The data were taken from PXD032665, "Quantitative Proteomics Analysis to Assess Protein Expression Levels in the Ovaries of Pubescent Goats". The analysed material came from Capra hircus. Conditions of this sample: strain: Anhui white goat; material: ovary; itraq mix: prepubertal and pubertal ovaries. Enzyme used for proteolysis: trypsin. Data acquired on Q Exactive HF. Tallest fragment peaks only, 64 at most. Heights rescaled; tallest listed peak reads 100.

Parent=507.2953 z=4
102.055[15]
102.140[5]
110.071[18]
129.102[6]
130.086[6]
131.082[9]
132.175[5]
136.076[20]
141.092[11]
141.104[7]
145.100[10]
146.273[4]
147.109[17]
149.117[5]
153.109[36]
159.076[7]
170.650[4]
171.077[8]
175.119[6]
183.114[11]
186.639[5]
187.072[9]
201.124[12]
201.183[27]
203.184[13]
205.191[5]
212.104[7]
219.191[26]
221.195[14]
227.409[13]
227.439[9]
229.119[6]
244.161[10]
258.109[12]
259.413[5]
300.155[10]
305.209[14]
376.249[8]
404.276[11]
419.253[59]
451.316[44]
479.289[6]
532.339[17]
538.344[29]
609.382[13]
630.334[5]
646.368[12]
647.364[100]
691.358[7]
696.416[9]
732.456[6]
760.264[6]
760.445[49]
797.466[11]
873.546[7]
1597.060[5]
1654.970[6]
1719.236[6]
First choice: (+304.21)-NLDLLEGAVTSASK(+304.21) (99%)
Mods: an iTRAQ 8-plex tag on the N-terminus and an iTRAQ 8-plex tag on K14 | Molecular formula: C74[13C]14H152N22[15N]2O29 | Calculated monoisotopic mass: 2025.1567 Da | Share of listed intensity explained: 54% | Bond coverage: 9 of 13 | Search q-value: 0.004 | Observed mass: 2025.152 Da | Stretches of unproven order: L5-V9
Matched peaks: E immonium (102.055), int. SA-CO (131.082), int. SA (159.076), int. VT-H2O (183.114), int. EG (187.072), int. VT (201.124), int. LD (229.119), int. EGA (258.109), int. LEG (300.155), intact tag (305.209), b1 (419.253), y1 (451.316), b2 (532.339), y2 (538.344), y3 (609.382), b3-NH3 (630.334), b3 (647.364), y4 (696.416), a4 (732.456), b4 (760.445), y5 (797.466)